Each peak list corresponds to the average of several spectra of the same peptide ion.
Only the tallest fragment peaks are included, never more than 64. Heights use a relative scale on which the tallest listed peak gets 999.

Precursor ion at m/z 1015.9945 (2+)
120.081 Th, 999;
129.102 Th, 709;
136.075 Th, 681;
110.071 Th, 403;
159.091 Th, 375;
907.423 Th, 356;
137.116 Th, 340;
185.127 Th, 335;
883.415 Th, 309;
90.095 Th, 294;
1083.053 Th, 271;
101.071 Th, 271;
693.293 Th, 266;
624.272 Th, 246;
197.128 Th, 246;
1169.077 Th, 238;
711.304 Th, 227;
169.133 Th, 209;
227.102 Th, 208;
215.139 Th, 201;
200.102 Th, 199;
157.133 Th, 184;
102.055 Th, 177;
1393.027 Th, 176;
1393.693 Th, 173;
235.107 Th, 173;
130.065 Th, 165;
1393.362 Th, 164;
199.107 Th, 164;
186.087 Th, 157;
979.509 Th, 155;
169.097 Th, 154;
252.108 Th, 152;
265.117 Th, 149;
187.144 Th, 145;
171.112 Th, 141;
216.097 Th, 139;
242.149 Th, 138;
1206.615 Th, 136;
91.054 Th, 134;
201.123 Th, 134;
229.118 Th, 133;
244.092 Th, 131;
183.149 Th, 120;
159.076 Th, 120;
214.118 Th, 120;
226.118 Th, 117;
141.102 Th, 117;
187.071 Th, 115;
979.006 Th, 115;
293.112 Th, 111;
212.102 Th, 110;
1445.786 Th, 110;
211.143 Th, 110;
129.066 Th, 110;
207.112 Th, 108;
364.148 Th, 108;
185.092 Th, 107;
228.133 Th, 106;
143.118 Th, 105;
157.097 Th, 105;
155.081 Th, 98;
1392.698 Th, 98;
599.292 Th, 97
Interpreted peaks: b2 252.108, b6 624.272, b7 711.304, b9 907.423, y2-H2O 199.107, b7-H2O 693.293, AGG internal 186.087, GGV internal 214.118, EYA internal 364.148, E immonium 102.055, H immonium 110.071, F immonium 120.081, Y immonium 136.075
Proposed sequence: NHDTGVSPVFAGGVEYAITP
Confidence in the match: tentative

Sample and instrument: Species of origin: Escherichia coli. Fragmentation was done with HCD.